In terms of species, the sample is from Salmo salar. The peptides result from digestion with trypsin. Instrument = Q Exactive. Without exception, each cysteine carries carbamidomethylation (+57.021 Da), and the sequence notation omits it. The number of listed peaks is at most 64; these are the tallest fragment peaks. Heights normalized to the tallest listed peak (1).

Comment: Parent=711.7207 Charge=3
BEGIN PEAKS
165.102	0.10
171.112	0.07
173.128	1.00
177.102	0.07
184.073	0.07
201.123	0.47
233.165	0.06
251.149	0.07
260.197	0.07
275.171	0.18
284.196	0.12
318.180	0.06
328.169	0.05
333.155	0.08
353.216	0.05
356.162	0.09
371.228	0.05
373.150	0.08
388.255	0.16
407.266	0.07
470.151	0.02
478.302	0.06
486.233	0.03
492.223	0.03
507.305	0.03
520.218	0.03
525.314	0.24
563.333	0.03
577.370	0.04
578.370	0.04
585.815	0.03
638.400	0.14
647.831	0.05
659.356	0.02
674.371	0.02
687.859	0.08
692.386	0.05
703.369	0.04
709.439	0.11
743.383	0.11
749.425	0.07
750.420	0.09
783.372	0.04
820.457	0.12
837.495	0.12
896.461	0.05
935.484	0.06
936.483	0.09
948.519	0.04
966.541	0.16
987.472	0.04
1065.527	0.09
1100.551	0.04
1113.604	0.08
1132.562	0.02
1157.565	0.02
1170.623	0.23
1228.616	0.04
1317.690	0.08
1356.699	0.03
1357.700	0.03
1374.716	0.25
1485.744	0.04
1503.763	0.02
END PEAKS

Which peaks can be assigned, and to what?
173.128 a2
201.123 b2
1374.716 y13
525.314 y5
1170.623 y11
275.171 y3
388.255 y4
966.541 y9
638.400 y6
284.196 int(LGL)
820.457 y8-NH3
837.495 y8
743.383 y14-NH3²⁺
709.439 y7
687.859 y13²⁺
333.155 int(FQG)
1317.690 y12
1113.604 y10
171.112 int(LG)
251.149 int(LH)
318.180 int(GLF)
353.216 b4-H2O
371.228 b4
1485.744 y14-NH3
948.519 y9-H2O
1357.700 y13-NH3
585.815 y11²⁺
1356.699 y13-H2O
659.356 y12²⁺

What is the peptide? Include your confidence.
TVLGLFQGFGFEQALHLGAK, very high

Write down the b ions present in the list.
b2 and b4.

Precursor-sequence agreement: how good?
By calculation the m/z is 711.7212, which means an error of -0.7 ppm.

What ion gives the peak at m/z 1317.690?
The m/z 1317.690 peak is y12, meaning the last 12 residues (FGFEQALHLGAK), charge 1+.